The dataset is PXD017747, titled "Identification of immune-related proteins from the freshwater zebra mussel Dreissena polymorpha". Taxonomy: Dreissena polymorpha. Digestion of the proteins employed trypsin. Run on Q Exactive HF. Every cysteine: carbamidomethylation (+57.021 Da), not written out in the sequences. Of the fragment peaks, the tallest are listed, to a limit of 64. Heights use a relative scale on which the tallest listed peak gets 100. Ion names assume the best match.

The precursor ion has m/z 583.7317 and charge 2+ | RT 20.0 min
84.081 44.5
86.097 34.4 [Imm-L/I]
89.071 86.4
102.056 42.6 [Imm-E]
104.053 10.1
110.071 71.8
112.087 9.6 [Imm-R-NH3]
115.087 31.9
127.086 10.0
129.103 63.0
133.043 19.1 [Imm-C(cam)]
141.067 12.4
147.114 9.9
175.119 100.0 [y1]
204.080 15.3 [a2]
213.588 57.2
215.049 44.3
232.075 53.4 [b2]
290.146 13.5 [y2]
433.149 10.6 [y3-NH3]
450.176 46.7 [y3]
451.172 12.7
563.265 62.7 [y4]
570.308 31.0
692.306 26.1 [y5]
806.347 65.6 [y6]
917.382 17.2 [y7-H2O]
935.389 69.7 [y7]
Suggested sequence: ACENEICDR
Estimated probability: 99%
Chemical formula: C43H71N15O19S2; Mass error: -0.3 ppm; Bond coverage: 7 of 8; Protein match: Uncharacterized protein (DPMN_088611, A0A9D4KWI6); Position in protein: 50-58; Protein's organism: Dreissena polymorpha; Order taken from the database: A1-C2